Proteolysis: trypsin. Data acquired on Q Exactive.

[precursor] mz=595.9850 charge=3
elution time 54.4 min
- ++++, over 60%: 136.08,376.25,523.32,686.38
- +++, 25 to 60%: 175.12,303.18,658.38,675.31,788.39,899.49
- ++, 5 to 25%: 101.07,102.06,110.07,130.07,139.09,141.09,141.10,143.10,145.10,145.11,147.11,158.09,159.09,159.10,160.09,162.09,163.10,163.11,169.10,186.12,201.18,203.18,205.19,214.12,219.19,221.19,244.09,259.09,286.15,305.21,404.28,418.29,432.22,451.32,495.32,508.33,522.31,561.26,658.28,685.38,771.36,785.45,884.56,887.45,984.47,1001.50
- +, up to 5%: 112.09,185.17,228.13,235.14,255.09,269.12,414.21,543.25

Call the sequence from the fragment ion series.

Converting the precursor at m/z 595.9850 (3+) to neutral mass gives 1784.933 Da.

y series from the C-terminal end, starting value H2O + H+ (19.018):
y1 175.12: +156.10 = R
y2 303.18: +128.06 = Q
y3 432.22: +129.04 = E
y4 561.26: +129.04 = E
y5 675.31: +114.05 = N
y6 788.39: +113.08 = L/I
y7 887.45: +99.06 = V
y8 1001.50: +114.05 = N
Final y -> MH+: 784.44 = residues left unassigned

b series, read from the N-terminus, beginning at a proton (1.007):
b1 376.25: +375.24 = A with the terminal +304.21
b2 523.32: +147.07 = F
b3 686.38: +163.06 = Y
b4 785.45: +99.07 = V
b5 899.49: +114.04 = N

For the matched peptide, (itraq8)-AFYVNVLNEEQR, the calculated mass is 1784.936 Da. Caveat: nothing in these steps tells L from I.

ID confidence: 99%
Peak annotations:
175.12 → y1
303.18 → y2
432.22 → y3
561.26 → y4
675.31 → y5
788.39 → y6
887.45 → y7
1001.50 → y8
376.25 → b1
523.32 → b2
686.38 → b3
785.45 → b4
899.49 → b5
158.09 → y1-NH3
286.15 → y2-NH3
414.21 → y3-H2O
543.25 → y4-H2O
658.28 → y5-NH3
771.36 → y6-NH3
984.47 → y8-NH3
495.32 → a2
658.38 → a3
186.12 → int VN-CO
214.12 → int VN
228.13 → int LN
244.09 → int NE
259.09 → int EE
101.07 → imm. Q
102.06 → imm. E
112.09 → imm. R-NH3
136.08 → imm. Y